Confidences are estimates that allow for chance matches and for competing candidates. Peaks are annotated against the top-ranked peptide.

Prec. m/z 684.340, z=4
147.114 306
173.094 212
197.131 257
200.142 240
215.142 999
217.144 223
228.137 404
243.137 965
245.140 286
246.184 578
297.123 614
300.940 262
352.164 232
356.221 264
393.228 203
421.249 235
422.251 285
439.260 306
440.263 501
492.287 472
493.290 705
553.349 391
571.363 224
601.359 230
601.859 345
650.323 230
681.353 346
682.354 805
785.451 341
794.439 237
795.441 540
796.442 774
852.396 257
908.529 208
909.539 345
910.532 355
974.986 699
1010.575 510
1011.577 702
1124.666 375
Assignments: {"y1 +K": 147.114, "y2 +V": 246.184, "y7": 785.451, "y7++": 393.228, "y18++": 974.986, "b3-H2O": 297.123, "a2": 173.094}
Possible sequences: {"EANMLNIPVVAMIDTNANPEVVDVK and a calcium ion in place of two protons (+37.947 Da), position not fixed by the fragments": 0.40}

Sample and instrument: Sample conditions: material: bacterial cells; medium: meat simulation medium; time: exponential growth phase. Protein cleavage by trypsin. Recorded with HCD fragmentation (instrument: Q Exactive HF-X).